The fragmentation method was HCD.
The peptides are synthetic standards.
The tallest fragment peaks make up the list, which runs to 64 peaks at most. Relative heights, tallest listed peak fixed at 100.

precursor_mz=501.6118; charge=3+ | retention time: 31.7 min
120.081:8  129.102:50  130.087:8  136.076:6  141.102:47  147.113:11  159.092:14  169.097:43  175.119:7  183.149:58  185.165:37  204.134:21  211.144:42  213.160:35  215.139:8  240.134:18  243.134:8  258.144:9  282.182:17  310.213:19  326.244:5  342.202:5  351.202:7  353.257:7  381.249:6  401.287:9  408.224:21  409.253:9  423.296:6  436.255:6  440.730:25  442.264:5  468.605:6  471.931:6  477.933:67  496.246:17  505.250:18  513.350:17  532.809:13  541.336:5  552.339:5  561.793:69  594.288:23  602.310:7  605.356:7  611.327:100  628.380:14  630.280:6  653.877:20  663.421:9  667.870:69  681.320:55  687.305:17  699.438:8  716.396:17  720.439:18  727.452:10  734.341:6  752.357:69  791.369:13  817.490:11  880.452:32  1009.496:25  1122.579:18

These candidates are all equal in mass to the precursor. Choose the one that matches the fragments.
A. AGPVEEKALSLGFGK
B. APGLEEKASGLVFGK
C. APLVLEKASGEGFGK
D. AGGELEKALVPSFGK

C

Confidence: near certain
Annotated peaks:
* 120.081 = imm. F
* 129.102 = y1-H2O
* 130.087 = y1-NH3
* 141.102 = a2
* 147.113 = y1
* 169.097 = b2
* 183.149 = int PL-CO
* 185.165 = int LV-CO
* 204.134 = y2
* 211.144 = int PL
* 213.160 = int LV
* 215.139 = int LE-CO
* 240.134 = int EK-H2O
* 243.134 = int LE
* 258.144 = int EK
* 282.182 = b3
* 310.213 = int PLV
* 326.244 = int LVL
* 342.202 = int VLE
* 351.202 = y3
* 353.257 = a4
* 381.249 = b4
* 408.224 = y4
* 423.296 = int PLVL
* 440.730 = y9(2+)
* 442.264 = int LEKA
* 477.933 = y14(3+)
* 496.246 = y10-H2O(2+)
* 505.250 = y10(2+)
* 552.339 = int PLVLE
* 561.793 = y11(2+)
* 594.288 = y6
* 611.327 = y12(2+)
* 667.870 = y13(2+)
* 681.320 = y7
* 716.396 = y14(2+)
* 734.341 = y8-H2O
* 752.357 = y8
* 880.452 = y9
* 1009.496 = y10
* 1122.579 = y11